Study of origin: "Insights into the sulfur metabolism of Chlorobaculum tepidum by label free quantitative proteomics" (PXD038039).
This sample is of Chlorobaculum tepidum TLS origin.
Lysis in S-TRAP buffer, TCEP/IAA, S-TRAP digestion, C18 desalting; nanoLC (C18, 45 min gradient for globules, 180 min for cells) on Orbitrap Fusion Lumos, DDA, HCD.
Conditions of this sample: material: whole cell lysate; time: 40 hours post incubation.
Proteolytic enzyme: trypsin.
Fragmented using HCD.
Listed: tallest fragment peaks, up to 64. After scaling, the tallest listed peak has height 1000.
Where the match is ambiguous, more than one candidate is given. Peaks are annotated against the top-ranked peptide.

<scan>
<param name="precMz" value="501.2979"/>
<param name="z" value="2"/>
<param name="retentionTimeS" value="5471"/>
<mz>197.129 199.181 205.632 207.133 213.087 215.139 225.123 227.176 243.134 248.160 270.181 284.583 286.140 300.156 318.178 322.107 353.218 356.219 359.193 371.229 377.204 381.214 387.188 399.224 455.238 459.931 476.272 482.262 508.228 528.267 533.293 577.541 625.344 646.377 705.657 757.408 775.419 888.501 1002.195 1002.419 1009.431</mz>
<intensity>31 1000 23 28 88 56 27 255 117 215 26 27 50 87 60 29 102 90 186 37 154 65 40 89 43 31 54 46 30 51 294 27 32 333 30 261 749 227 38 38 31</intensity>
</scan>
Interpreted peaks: 199.181 (a2), 775.419 (y7), 646.377 (y6), 533.293 (y5), 757.408 (y7-H2O), 227.176 (b2), 888.501 (y8), 248.160 (y2), 359.193 (y3-H2O), 377.204 (y3), 243.134 (internal IE), 356.219 (b3), 399.224 (internal ELGV), 300.156 (internal ELG), 215.139 (internal IE-CO), 476.272 (y4), 286.140 (internal GVE), 387.188 (internal GVET), 225.123 (internal IE-H2O), 270.181 (internal LGV)
Candidates: {"IIELGVETK": 0.99}
PTMs: none
Molecular formula: C45H80N10O15
Monoisotopic mass: 1000.5805 Da
Explained intensity: 83%
Residues whose order the peaks leave open: T8-K9